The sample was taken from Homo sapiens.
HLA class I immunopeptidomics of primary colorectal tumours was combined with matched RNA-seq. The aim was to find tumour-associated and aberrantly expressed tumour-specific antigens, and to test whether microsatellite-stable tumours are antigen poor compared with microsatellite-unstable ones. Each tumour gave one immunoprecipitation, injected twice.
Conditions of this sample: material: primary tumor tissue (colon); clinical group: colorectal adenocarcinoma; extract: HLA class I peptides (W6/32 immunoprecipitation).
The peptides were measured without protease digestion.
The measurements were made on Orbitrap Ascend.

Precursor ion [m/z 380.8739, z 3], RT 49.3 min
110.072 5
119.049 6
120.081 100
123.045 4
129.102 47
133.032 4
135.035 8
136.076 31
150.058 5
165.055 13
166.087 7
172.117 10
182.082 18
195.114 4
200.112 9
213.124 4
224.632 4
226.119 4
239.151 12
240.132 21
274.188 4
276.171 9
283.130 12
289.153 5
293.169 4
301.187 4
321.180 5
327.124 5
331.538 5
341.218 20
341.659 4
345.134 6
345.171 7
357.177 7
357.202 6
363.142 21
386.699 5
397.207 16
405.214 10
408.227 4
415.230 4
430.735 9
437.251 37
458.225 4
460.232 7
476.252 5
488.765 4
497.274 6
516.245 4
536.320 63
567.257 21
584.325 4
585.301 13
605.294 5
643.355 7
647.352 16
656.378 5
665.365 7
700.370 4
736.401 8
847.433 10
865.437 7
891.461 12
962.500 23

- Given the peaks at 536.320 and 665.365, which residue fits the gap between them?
  The spacing comes out at 129.045. That corresponds to glutamate (E), residue mass 129.043.

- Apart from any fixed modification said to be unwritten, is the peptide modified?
  None.

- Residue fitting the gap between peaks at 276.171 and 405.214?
  A residue mass of 129.043, that of glutamate (E), matches the observed gap of 129.043.

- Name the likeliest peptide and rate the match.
  1. FKEAEVRVY (0.99)

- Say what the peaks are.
  imm. F = 120.08 | y4 = 536.32 | y3 = 437.25 | imm. Y = 136.08 | y1 = 182.08 | y5-H2O = 647.35 | y7-H2O = 847.43 | b3 = 405.21 | b7++ = 430.74 | b2 = 276.17 | y6 = 736.40 | y7 = 865.44 | y5 = 665.37 | y8++ = 497.27 | b5 = 605.29 | b4 = 476.25 | y7+++ = 289.15 | int KEAE = 458.23 | y8-NH3++ = 488.77